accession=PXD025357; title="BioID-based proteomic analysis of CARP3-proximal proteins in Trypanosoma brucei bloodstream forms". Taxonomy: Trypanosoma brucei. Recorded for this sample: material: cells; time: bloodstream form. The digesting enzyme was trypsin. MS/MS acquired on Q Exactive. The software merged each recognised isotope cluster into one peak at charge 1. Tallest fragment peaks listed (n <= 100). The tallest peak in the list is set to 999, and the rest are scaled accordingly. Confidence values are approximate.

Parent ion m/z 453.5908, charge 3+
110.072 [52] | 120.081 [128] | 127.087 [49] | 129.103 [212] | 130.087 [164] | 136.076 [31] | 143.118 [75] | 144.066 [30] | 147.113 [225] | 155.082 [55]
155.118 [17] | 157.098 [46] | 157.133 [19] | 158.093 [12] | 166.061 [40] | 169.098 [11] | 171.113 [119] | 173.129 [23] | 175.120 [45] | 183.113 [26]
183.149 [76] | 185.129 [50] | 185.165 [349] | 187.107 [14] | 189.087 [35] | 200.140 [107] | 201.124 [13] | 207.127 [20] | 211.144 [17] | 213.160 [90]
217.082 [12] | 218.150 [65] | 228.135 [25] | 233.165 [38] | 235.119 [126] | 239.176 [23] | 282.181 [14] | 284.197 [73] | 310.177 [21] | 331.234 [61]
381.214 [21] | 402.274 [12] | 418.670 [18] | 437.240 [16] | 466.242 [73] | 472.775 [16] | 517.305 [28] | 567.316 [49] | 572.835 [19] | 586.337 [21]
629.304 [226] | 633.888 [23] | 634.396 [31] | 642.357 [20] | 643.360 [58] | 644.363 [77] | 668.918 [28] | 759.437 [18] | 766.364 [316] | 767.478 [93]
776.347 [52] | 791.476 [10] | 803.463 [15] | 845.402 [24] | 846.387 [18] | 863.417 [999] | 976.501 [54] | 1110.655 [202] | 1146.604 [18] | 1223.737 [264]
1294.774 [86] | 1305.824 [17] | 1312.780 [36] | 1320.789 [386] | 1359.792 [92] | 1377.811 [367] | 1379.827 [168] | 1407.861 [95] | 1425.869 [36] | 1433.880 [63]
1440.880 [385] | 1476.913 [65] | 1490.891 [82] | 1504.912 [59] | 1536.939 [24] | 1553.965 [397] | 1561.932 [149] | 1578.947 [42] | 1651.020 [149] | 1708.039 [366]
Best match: VIAVIPHYGYAR
Estimated probability: 99%
Calculated mass: 1357.7507 Da
Error: -0.1 ppm
Protein match: ribose-phosphate diphosphokinase (Tb10.6k15.0970, Q38A32)
Position in protein: 105-116
Species: Trypanosoma brucei
Stretches of unproven order: V1-I2, G9-A11
Marked peaks:
ion	m/z
y1	175.120
y4	466.242
y5	629.304
y6	766.364
y7	863.417
y8	976.501
y10	1146.604
b2	213.160
b3	284.197
y1-NH3	158.093
y7-NH3	846.387
a2	185.165
imm(H)	110.072
imm(Y)	136.076